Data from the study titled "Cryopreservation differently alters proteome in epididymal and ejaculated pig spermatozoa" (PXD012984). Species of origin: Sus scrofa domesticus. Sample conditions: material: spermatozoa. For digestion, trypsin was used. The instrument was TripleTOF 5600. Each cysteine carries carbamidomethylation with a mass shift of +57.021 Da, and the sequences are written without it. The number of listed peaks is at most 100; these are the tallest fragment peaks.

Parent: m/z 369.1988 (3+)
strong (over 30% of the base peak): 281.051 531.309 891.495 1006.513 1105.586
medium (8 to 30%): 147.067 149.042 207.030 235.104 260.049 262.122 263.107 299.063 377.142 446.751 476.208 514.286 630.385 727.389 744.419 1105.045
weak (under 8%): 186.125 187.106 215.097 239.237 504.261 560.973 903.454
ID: VDFNVPMKR (very strong, 99%)
Precursor error: -0.4 ppm; Matched intensity: 66%; Backbone bonds with an ion: 5 of 8; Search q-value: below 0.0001; Taxon: Sus scrofa; Measured neutral mass: 1104.575 Da
What each peak is: 531.309 y4 | 1105.586 parent | 1006.513 y8 | 891.495 y7 | 744.419 y6 | 476.208 b4 | 630.385 y5 | 514.286 y4-17 | 727.389 y6-17 | 187.106 a2